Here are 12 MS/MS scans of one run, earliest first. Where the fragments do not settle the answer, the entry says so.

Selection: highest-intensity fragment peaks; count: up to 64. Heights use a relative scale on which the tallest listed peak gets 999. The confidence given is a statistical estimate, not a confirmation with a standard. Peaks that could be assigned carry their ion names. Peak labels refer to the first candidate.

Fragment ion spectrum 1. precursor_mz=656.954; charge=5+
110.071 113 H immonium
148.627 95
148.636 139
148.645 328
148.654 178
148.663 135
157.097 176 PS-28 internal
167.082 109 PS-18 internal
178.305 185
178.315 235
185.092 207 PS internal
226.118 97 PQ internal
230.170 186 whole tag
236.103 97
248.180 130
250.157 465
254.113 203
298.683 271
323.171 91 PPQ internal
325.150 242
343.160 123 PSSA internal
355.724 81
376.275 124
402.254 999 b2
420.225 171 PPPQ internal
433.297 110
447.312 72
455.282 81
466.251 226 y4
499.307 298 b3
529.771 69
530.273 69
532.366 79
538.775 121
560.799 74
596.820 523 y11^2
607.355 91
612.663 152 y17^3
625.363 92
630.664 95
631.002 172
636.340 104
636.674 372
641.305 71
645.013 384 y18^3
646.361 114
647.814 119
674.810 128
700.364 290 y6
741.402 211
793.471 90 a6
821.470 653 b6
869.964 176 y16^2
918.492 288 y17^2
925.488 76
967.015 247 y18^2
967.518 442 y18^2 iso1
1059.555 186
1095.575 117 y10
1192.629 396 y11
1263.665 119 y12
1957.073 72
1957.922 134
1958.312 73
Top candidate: (tmt)-TAPPPQPSSAPSPPPQIHAPPGQLPHPHGR picked at isotope +1 (good)
Mods: a TMT 6/10/11-plex tag on the N-terminus | Calculated mass: 3278.7264 Da

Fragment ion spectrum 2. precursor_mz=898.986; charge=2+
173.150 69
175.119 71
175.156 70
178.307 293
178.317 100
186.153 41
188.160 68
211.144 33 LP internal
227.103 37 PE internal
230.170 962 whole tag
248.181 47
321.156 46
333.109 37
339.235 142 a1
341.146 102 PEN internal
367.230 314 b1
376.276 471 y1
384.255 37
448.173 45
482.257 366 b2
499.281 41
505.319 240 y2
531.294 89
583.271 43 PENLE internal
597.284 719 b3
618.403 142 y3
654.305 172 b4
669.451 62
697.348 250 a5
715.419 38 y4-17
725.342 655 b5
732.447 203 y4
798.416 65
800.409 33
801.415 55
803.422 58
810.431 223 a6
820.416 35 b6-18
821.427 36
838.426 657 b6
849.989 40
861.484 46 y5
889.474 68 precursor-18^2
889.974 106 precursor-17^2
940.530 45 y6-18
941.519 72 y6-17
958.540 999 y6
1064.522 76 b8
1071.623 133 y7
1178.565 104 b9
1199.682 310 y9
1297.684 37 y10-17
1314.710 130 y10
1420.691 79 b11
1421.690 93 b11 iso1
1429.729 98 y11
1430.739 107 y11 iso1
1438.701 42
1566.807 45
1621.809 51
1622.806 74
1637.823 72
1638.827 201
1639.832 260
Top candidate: (tmt)-HDDGALPENLEK(tmt) picked at isotope +1 (firm)
Mods: a TMT 6/10/11-plex tag on the N-terminus and a TMT 6/10/11-plex tag on K12 | Calculated mass: 1794.9518 Da

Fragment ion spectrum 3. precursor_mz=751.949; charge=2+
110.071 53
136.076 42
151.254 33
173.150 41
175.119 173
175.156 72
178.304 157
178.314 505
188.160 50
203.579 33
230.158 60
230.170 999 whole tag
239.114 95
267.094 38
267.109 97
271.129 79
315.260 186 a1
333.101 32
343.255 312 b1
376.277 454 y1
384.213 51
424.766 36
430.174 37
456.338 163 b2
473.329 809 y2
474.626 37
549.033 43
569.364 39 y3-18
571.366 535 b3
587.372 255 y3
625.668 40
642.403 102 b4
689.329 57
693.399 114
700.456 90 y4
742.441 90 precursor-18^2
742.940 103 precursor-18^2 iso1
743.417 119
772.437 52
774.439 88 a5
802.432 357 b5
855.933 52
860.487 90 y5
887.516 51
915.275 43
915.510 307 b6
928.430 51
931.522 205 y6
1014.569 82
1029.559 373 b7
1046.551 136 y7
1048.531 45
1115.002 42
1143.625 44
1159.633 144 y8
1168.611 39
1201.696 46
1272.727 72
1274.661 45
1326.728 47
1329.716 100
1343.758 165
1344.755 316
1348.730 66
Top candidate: (tmt)-LLDAC(cam)INPK(tmt) picked at isotope +1 (firm)
Mods: a TMT 6/10/11-plex tag on the N-terminus, carbamidomethylation on C5 and a TMT 6/10/11-plex tag on K9 | Calculated mass: 1500.8740 Da

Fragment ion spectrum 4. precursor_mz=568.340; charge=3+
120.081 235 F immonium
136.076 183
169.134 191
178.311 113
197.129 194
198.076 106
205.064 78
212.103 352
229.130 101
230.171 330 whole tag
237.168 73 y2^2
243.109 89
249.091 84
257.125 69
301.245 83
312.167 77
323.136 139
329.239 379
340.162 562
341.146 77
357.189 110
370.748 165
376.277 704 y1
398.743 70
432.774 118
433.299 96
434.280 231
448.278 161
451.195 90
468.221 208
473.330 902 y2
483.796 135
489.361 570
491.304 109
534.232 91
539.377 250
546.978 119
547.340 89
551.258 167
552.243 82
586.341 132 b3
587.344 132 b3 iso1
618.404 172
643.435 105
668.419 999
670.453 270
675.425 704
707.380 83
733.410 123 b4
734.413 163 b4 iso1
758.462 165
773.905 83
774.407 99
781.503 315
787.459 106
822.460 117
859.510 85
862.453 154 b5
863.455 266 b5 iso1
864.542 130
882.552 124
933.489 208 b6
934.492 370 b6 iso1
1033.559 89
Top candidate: (tmt)-IENFEAVPVPK(tmt) picked at isotope +2 (firm)
Mods: a TMT 6/10/11-plex tag on the N-terminus and a TMT 6/10/11-plex tag on K11 | Calculated mass: 1699.9915 Da

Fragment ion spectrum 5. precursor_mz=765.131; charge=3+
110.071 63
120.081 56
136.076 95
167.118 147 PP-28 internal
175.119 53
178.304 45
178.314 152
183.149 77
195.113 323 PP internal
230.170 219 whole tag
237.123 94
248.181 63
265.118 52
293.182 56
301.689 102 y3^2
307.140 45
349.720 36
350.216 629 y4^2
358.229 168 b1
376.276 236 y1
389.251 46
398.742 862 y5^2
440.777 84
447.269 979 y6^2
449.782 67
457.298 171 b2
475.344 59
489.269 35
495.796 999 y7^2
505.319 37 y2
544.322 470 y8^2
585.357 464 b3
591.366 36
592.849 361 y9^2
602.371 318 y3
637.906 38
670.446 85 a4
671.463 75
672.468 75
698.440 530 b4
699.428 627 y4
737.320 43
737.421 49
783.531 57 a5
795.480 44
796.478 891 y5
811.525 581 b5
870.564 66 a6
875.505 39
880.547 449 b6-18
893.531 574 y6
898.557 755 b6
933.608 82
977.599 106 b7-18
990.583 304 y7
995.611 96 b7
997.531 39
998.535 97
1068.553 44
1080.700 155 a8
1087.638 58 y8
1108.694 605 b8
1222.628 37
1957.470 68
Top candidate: (tmt)-QVQLLSPIPPPPPPPEK(tmt) picked at isotope +1 (firm)
Mods: a TMT 6/10/11-plex tag on the N-terminus and a TMT 6/10/11-plex tag on K17 | Calculated mass: 2291.3659 Da

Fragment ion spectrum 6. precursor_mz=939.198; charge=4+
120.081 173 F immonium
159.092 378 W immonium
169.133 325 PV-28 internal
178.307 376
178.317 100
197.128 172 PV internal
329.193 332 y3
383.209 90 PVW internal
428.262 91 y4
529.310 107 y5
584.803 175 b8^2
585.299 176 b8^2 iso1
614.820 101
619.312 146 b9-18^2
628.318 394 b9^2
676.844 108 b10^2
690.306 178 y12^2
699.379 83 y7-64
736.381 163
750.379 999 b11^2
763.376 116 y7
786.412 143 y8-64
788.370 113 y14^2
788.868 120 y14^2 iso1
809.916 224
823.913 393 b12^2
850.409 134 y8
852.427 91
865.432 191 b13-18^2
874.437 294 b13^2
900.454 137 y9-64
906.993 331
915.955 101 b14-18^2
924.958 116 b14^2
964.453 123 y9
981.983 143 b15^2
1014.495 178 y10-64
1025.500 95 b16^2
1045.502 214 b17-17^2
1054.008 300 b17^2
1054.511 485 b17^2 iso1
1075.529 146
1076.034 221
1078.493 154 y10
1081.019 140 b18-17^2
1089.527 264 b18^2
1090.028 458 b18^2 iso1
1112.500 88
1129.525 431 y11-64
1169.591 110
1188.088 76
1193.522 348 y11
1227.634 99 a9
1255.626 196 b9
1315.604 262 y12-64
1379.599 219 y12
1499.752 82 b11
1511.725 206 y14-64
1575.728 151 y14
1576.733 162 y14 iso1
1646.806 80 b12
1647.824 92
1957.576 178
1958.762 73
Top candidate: (tmt)-YRPASSYNSPFFTTNSGAPVWN(deam)NNSSM(ox)TVGPR picked at isotope +1 (fair); else (tmt)-YRPASSYNSPFFTTNSGAPVWNN(deam)NSSM(ox)TVGPR picked at isotope +1 (speculative)

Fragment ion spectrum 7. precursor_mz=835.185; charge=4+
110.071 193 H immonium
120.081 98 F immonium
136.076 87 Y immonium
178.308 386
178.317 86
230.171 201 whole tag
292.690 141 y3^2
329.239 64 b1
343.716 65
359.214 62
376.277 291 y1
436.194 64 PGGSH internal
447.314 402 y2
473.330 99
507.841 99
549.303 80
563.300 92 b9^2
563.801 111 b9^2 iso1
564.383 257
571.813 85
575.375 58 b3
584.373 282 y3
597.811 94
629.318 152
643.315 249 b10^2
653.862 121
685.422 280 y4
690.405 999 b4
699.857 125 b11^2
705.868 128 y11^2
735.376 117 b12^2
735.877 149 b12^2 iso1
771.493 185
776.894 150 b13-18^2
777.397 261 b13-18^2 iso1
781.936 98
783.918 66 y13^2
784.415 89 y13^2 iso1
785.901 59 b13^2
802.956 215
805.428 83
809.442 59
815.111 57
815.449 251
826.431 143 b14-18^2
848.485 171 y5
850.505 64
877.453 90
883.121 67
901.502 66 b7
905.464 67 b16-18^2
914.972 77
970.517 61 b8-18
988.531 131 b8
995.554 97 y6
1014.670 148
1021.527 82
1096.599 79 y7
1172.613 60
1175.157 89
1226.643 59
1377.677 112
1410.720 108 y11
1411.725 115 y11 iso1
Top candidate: (tmt)-VFVDPGGSHC(cam)IATVTGVGGAETFYTHAK(tmt) picked at isotope +1 (firm)
Mods: a TMT 6/10/11-plex tag on the N-terminus, carbamidomethylation on C10 and a TMT 6/10/11-plex tag on K28 | Calculated mass: 3335.7014 Da

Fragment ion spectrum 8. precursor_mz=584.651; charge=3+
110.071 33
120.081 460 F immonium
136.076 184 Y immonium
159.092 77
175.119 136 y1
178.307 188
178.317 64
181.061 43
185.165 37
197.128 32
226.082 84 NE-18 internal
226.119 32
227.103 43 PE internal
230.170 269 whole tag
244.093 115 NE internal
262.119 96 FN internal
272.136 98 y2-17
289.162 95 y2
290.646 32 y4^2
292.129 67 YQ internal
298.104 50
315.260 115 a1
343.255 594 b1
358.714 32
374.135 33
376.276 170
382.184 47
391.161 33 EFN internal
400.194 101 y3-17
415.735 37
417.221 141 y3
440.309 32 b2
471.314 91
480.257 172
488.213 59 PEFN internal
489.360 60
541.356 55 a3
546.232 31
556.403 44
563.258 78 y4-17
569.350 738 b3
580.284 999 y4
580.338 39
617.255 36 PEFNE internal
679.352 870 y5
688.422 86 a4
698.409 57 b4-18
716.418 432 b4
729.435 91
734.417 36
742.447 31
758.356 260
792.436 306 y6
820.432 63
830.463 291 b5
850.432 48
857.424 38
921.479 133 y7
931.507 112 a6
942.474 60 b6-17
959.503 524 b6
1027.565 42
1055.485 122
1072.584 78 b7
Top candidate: (tmt)-IPEFNELVYQNR picked at isotope +1 (firm)
Mods: a TMT 6/10/11-plex tag on the N-terminus | Calculated mass: 1749.9253 Da

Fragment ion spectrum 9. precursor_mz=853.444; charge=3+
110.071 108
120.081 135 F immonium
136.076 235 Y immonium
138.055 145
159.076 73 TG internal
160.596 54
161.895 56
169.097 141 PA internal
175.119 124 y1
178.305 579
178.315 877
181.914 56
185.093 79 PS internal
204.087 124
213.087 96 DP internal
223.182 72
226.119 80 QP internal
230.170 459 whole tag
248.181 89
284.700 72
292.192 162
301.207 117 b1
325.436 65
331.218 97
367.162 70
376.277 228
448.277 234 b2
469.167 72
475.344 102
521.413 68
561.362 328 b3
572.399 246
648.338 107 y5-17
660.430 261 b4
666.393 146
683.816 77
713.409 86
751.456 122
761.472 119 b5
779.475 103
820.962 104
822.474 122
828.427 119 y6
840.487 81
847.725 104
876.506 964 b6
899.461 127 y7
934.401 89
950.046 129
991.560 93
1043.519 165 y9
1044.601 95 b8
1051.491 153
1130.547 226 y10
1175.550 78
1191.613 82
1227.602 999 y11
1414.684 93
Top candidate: (tmt)-AFIVTDPATGQPSGSAYIEFTR picked at isotope +1 (firm)
Mods: a TMT 6/10/11-plex tag on the N-terminus | Calculated mass: 2556.3063 Da

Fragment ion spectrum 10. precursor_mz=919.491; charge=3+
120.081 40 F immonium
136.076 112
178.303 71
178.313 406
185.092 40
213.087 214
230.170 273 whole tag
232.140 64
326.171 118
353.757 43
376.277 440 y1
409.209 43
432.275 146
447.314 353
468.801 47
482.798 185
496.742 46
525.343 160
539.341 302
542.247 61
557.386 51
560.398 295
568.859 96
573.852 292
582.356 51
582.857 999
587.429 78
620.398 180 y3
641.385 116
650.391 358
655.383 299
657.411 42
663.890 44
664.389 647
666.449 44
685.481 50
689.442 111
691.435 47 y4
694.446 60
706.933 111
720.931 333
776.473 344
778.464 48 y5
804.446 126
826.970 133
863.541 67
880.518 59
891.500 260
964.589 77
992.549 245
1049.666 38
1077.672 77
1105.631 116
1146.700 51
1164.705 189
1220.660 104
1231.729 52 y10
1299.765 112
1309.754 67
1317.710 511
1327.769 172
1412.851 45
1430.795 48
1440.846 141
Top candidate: (tmt)-M(ox)AGPFQDVAFNTPVGVTSAPFK(tmt) picked at isotope +1 (tentative)

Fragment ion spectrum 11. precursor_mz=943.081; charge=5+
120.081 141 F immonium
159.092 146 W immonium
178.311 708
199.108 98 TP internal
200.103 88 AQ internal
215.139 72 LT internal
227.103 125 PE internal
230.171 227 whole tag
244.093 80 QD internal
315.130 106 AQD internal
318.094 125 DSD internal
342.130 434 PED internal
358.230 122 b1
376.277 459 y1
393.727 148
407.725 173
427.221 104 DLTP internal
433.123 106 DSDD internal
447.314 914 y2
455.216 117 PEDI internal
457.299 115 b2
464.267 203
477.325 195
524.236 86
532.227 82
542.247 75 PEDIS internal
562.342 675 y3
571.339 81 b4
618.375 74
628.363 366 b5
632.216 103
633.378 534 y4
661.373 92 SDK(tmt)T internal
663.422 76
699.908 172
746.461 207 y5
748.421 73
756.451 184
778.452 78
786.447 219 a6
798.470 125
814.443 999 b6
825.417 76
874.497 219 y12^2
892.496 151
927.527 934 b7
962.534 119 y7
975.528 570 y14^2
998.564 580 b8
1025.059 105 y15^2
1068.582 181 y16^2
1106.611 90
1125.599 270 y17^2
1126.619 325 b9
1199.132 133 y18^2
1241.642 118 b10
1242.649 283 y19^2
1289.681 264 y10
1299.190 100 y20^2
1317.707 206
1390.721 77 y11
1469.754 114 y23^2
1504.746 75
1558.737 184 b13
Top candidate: (tmt)-QVGGGWLAQDSDDLTPEDISFNSVSDK(tmt)TPTESELADAK(tmt) picked at isotope +1 (firm)
Mods: a TMT 6/10/11-plex tag on the N-terminus, a TMT 6/10/11-plex tag on K27 and a TMT 6/10/11-plex tag on K38 | Calculated mass: 4709.3441 Da

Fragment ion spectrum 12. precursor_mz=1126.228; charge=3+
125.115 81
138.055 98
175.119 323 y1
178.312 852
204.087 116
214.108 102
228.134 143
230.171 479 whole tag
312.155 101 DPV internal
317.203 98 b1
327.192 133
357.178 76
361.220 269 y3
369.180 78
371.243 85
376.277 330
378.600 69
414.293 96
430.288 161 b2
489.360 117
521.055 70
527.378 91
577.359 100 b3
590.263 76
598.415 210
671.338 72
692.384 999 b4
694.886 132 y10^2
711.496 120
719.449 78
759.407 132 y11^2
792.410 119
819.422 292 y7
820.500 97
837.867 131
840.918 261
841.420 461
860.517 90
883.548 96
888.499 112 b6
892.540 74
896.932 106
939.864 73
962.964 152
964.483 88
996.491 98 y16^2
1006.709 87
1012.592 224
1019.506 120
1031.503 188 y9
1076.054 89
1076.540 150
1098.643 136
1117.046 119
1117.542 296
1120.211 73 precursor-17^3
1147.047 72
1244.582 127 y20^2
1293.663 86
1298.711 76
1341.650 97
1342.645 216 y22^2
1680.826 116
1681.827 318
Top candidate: (tmt)-SLFDPVMSFMGNTSDEK(tmt)PDTLEDSVR picked at isotope +1 (good)
Mods: a TMT 6/10/11-plex tag on the N-terminus and a TMT 6/10/11-plex tag on K17 | Calculated mass: 3374.6416 Da

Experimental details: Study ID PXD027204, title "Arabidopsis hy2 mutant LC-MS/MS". Origin (species): Arabidopsis thaliana. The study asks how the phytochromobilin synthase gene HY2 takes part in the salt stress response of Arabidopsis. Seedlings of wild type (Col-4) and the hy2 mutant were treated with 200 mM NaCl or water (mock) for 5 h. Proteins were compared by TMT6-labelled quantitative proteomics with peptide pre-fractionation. Experimental condition: strain: Col-4; material: seedlings; genotype: wild type; medium: half-strength Murashige and Skoog, 1% sucrose, agar; fraction: 5. The digesting enzyme was trypsin. Instrument and fragmentation method: Orbitrap Fusion Lumos, HCD.